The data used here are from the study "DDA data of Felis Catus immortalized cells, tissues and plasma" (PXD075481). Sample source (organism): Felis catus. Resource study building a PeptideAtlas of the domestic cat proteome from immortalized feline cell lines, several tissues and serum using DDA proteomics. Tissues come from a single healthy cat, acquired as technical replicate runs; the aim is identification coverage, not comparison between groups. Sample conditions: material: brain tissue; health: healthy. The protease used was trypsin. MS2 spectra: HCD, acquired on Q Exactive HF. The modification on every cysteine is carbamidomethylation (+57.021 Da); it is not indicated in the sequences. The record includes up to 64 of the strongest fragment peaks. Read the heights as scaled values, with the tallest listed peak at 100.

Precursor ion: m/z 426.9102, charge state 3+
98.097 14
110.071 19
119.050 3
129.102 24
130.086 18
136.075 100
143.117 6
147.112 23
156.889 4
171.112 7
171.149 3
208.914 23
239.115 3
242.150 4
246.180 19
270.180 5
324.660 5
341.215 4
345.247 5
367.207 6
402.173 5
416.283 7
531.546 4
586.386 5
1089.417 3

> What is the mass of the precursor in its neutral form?
Result 1277.709 Da; calc: (m/z − 1.00728) × 3.

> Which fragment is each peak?
y1 +K at 147.11, y2 +V at 246.18, y3 +V at 345.25, y4 +A at 416.28, y6 +AV at 586.39, b3 +KTH at 367.21, y1-H2O at 129.10, y1-NH3 at 130.09, int(AV-CO) at 143.12, int(AV) at 171.11, int(TH) at 239.12, int(AVA) at 242.15, int(VAV) at 270.18, int(AVAV) at 341.22, int(THY) at 402.17, immonium H at 110.07, immonium Y at 136.08

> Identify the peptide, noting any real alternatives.
KTHYYAVAVVK
ID confidence: almost certain, 99%

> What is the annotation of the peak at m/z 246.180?
What appears at m/z 246.180 is y2, namely the last 2 residues (VK), charge 1+.